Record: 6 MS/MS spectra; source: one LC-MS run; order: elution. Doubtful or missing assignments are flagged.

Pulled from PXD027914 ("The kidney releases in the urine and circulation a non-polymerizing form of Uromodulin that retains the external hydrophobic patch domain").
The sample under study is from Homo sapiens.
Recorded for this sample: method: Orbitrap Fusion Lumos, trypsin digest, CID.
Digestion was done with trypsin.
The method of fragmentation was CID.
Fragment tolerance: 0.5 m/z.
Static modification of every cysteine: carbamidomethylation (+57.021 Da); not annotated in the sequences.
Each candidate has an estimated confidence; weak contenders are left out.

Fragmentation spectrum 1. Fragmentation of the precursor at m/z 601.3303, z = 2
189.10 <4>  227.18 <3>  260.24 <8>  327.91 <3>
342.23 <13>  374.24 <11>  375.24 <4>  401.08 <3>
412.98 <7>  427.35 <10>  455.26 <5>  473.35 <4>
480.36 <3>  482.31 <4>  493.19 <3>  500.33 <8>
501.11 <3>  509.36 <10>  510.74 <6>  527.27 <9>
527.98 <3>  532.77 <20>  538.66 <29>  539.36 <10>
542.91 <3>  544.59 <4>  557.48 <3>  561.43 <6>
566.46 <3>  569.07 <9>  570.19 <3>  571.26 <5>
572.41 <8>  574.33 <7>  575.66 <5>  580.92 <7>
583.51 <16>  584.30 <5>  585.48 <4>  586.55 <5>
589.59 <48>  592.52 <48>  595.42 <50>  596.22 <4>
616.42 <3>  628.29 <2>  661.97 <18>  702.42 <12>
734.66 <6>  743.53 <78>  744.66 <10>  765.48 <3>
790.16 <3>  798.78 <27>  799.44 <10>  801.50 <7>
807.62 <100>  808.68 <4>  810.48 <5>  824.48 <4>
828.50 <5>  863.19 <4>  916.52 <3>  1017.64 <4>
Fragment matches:
374.24 y3+ +AQR
473.35 y4+ +V
574.33 y5+ +T
702.42 y6+ +Q
801.50 y7+ +V
916.52 y8+ +D
1017.64 y9+ +T
509.36 y9++
500.33 b5+
628.29 b6+ +Q
828.50 b8+ +TV
455.26 y4-H2O+
482.31 b5-H2O+
810.48 b8-H2O+
592.52 parent-H2O++
375.24 y3+ isotope
Leading candidate: LATDVQTVAQR (99%)
Modifications: none
Precursor error: -0.2 ppm
Intensity explained: 19%
Bonds covered: 7 of 10

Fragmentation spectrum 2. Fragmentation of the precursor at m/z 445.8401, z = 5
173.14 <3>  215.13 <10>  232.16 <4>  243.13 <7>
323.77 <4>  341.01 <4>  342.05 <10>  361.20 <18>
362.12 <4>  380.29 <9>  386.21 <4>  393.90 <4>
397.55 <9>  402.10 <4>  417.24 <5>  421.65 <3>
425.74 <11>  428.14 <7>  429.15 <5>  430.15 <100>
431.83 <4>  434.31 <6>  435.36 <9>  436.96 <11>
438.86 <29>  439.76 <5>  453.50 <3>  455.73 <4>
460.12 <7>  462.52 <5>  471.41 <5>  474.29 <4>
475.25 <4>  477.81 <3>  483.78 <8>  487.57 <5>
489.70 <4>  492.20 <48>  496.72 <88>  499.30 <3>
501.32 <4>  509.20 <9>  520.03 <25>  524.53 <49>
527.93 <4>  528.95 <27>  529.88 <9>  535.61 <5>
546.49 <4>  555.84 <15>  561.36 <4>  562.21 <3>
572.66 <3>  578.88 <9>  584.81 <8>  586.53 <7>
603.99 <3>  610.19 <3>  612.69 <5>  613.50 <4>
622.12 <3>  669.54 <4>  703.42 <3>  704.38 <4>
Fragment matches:
232.16 y2+ +GR
361.20 y3+ +E
474.29 y4+ +L
561.36 y5+ +S
243.13 b2+ +IE
509.20 b4+ +HE
555.84 b14+++
215.13 a2+ or y2-NH3+
380.29 b3+ or b6++
584.81 y10++ or b15+++
Leading candidate: IEHELHELGLLKDHSLEGR (99%)
Modifications: none
Precursor error: +1.8 ppm
Intensity explained: 13%
Bonds covered: 6 of 18

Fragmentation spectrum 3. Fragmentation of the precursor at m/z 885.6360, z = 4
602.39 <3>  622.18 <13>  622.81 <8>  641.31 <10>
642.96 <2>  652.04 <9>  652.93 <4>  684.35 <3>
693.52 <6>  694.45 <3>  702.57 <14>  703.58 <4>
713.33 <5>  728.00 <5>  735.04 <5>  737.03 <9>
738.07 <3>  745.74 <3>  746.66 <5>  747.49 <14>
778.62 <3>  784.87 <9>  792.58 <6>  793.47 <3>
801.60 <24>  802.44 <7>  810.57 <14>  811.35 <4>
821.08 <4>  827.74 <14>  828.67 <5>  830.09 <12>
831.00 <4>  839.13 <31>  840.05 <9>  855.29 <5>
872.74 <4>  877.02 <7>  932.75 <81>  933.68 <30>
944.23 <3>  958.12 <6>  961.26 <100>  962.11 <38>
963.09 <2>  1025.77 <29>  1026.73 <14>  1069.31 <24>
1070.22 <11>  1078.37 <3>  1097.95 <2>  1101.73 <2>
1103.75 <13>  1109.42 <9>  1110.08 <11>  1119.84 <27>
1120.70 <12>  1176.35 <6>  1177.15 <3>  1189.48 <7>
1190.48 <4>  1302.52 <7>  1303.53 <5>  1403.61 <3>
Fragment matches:
747.49 y13++
932.75 y16++ +PLC
622.18 y16+++
961.26 y17++ +G
641.31 y17+++
1025.77 y18++ +E
1069.31 y19++ +S
1119.84 y20++ +T
1176.35 y21++ +L
1109.42 y29+++
1189.48 b10+
1302.52 b11+ +L
652.04 b11++
1403.61 b12+ +T
702.57 b12++
810.57 b14++ +SE
839.13 b15++ +G
830.09 b15-H2O++
1190.48 b10+ isotope
1303.53 b11+ isotope
Leading candidate: N(deam)VSECSHDCVLTSEGPLCFCPEGSVLERDGK (80%) or another sequence or form (20%)

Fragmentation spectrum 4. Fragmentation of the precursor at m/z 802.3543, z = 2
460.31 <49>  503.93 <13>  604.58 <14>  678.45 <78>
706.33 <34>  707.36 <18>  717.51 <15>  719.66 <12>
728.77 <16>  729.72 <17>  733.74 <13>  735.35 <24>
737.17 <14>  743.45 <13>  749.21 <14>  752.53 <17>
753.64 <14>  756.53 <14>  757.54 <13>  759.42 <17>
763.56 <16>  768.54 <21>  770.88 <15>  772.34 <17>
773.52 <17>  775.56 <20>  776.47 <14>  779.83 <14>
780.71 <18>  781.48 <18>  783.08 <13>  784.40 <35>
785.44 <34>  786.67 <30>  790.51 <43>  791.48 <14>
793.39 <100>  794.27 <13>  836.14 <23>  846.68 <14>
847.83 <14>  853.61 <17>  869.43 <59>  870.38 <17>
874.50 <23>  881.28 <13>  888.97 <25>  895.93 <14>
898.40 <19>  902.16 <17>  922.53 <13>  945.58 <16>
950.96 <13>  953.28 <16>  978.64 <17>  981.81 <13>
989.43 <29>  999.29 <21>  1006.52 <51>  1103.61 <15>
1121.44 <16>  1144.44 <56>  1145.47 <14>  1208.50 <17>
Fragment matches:
460.31 y3+ +WVR
706.33 y5+ +MD
869.43 y6+ +Y
1006.52 y7+ +H
503.93 y7++
1121.44 y8+ +D
1208.50 y9+ +S
678.45 y10++ +F
735.35 b6+
898.40 b7+ +Y
1144.44 b9+ +MD
989.43 y7-NH3+
793.39 parent-H2O++
707.36 y5+ isotope
870.38 y6+ isotope
1145.47 b9+ isotope
Leading candidate: FTFSDHYMDWVR (99%)
Modifications: none
Precursor error: +0.9 ppm
Intensity explained: 41%
Bonds covered: 7 of 11

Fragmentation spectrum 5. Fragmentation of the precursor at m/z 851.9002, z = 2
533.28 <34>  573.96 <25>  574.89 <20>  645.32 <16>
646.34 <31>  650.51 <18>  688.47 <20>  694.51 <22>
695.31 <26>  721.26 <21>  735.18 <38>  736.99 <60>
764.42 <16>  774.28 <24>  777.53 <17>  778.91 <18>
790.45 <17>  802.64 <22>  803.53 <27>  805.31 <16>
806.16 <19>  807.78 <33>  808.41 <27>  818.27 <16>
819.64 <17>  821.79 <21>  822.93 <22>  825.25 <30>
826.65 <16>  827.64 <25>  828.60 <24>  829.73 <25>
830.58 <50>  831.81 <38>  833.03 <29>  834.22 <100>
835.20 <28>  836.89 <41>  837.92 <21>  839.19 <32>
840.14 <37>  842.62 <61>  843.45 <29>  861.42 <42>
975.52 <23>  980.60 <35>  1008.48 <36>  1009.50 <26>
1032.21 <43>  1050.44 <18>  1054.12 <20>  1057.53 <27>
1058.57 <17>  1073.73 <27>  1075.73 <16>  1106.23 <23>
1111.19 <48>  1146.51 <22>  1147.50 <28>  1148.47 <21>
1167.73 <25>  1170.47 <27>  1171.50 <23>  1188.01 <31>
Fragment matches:
533.28 y5+
646.34 y6+ +L
774.28 y7+ +Q
861.42 y8+ +S
1008.48 y9+ +F
736.99 y12++ +WDY
695.31 b5+
1057.53 b8+ +FSQ
1170.47 b9+ +L
842.62 parent-H2O++
1009.50 y9+ isotope
1058.57 b8+ isotope
Leading candidate: VMWDYFSQLSNNAK (99%)
Modifications: none
Precursor error: +2.2 ppm
Intensity explained: 23%
Bonds covered: 6 of 13

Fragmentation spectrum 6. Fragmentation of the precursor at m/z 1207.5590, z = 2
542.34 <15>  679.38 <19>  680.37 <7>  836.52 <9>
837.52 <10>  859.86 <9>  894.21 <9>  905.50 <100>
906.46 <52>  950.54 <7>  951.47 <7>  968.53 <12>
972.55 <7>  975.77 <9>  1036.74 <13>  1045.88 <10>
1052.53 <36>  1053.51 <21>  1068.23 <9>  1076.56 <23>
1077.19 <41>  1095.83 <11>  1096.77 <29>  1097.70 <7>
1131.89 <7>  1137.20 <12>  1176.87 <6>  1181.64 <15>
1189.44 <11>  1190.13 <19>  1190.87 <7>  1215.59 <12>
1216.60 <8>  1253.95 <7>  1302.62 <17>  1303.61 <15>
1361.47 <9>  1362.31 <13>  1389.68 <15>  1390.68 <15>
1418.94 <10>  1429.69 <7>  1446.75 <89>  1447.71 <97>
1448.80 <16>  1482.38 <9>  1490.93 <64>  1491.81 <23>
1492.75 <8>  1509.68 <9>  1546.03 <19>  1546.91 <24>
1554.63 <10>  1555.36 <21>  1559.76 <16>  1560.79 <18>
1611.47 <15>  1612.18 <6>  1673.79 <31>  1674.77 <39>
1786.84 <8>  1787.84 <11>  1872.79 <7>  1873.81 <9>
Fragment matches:
542.34 y4+
679.38 y5+ +H
905.50 y7+ +PE
1052.53 y8+ +F
1215.59 y9+ +Y
1302.62 y10+ +S
1389.68 y11+ +S
1446.75 y12+ +G
1559.76 y13+ +I
1673.79 y14+ +N
1786.84 y15+ +I
894.21 y15++
975.77 y16++ +Y
1076.56 y18++ +TT
968.53 b8+
1509.68 b13+
1872.79 b16+ +PEH
1429.69 y12-NH3+
950.54 b8-H2O+
951.47 b8-NH3+
1181.64 b11-H2O+
837.52 y14++ or b7-H2O+
680.37 y5+ isotope
906.46 y7+ isotope
1053.51 y8+ isotope
1216.60 y9+ isotope
1303.61 y10+ isotope
1390.68 y11+ isotope
1447.71 y12+ isotope
1560.79 y13+ isotope
1674.77 y14+ isotope
1873.81 b16+ isotope
Leading candidate: FN(deam)TTYINIGSSYFPEHGYFR (75%) or FNTTYIN(deam)IGSSYFPEHGYFR (10%)